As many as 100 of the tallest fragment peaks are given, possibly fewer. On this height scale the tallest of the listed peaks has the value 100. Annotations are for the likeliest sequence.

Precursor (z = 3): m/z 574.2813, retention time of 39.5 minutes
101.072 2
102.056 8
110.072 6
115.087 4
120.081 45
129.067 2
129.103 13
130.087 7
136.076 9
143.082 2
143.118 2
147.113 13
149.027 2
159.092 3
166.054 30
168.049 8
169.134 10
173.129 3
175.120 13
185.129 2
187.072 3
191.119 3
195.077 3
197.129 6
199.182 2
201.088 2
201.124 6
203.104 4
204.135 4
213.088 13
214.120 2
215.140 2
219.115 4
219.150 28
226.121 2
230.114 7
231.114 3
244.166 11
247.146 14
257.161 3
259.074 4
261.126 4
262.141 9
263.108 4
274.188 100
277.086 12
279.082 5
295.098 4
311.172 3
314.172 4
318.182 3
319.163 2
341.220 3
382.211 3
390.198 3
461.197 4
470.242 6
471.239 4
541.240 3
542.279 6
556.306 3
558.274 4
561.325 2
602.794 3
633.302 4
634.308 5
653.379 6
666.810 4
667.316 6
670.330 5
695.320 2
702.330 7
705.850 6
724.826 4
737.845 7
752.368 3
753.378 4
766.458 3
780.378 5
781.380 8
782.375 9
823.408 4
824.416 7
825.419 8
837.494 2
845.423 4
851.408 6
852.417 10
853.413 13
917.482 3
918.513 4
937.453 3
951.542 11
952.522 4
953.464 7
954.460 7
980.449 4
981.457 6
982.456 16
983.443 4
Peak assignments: 102.056 (E immonium), 110.072 (H immonium), 120.081 (F immonium), 129.103 (y1-H2O), 130.087 (y1-NH3), 147.113 (y1), 219.150 (a2), 247.146 (b2), 262.141 (y2), 318.182 (b3), 561.325 (y5), 666.810 (y12++), 667.316 (y12++ isotope), 670.330 (y13-CH4SO++), 702.330 (y13++), 705.850 (y14-CH4SO++), 737.845 (y14++), 845.423 (y7)
Suggested sequence: VFAAGEETAHM(ox)SLVDK
Assignment confidence: probable
Modified residues: oxidation on M11
Elemental formula: C74H117N19O26S
Calculated mass: 1719.8138 Da
Explained intensity: 26%
Bond coverage: 7 of 15
Protein match: Replication factor C subunit 1 (RFC1, P35251)
Organism: Homo sapiens
Residues whose order the peaks leave open: V1-F2, G5-A9, H10-M11, S12-V14

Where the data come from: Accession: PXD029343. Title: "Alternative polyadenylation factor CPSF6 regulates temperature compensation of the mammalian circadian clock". This one is from Homo sapiens. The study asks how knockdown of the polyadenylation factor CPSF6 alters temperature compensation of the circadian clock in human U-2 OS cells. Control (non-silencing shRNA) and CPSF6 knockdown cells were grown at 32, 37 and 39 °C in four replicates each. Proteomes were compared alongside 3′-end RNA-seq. Conditions of this sample: strain: U-2 OS; material: cells. Proteins were cut into peptides with trypsin. Instrument: Q Exactive HF, HCD.